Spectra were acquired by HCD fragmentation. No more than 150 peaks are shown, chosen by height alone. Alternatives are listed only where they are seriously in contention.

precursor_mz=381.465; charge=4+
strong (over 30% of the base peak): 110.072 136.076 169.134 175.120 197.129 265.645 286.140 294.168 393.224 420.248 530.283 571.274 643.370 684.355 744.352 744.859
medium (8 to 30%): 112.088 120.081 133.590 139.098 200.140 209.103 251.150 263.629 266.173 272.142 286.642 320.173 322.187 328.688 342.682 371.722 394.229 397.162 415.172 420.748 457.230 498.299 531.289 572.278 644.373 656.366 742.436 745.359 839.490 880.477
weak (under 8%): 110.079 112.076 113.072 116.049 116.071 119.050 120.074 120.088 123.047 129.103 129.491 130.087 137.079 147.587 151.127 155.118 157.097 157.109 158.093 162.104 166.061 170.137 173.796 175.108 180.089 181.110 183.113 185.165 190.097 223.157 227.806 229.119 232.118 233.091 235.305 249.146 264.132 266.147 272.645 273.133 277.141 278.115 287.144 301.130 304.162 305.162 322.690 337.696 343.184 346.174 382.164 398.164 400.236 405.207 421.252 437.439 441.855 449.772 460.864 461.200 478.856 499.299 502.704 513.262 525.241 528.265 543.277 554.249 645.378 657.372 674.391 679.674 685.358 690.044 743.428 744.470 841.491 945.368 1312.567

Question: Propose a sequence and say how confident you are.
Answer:
  RHYNIPVIHAFR, probability 0.99

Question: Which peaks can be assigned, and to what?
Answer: 110.07 [imm. H], 112.09 [imm. R-NH3], 120.08 [imm. F], 136.08 [imm. Y], 137.08 [imm. Y iso1], 147.59 [b2²⁺], 157.11 [y1-H2O], 158.09 [y1-NH3], 169.13 [int PV-CO], 170.14 [int PV-CO iso1], 175.12 [y1], 181.11 [int HA-CO], 197.13 [int PV], 209.10 [int HA], 223.16 [int IH-CO], 229.12 [b3²⁺], 251.15 [int IH], 265.65 [y4²⁺], 266.15 [y4²⁺ iso1], 266.17 [a2], 273.13 [int HY-CO], 277.14 [b2-NH3], 278.12 [int YN], 286.14 [b4²⁺], 286.64 [b4²⁺ iso1], 287.14 [b4²⁺ iso2], 294.17 [b2], 301.13 [int HY], 322.19 [y2], 342.68 [b5²⁺], 343.18 [b5²⁺ iso1], 371.72 [y6²⁺], 393.22 [y3], 394.23 [y3 iso1], 415.17 [int HYN], 420.25 [y7²⁺], 420.75 [y7²⁺ iso1], 421.25 [int VIHA], 457.23 [b3], 513.26 [y4-NH3], 530.28 [y4], 531.29 [y4 iso1], 543.28 [a4], 554.25 [b4-NH3], 571.27 [b4], 572.28 [b4 iso1], 643.37 [y5], 644.37 [y5 iso1], 645.38 [y5 iso2], 656.37 [a5], 657.37 [a5 iso1], 684.36 [b5], 685.36 [b5 iso1], 742.44 [y6], 839.49 [y7], 880.48 [b7]

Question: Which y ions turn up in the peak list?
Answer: y1, y2, y3, y4, y5, y6 and y7.

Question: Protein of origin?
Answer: Oxidative stress-induced growth inhibitor 1 (OSGIN1, Q9UJX0), residues 305 to 316.

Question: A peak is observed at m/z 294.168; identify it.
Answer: The ion b2 gives the peak at m/z 294.168; it corresponds to the first 2 residues (RH), charge 1+.

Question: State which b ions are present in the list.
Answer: b2, b3, b4, b5 and b7.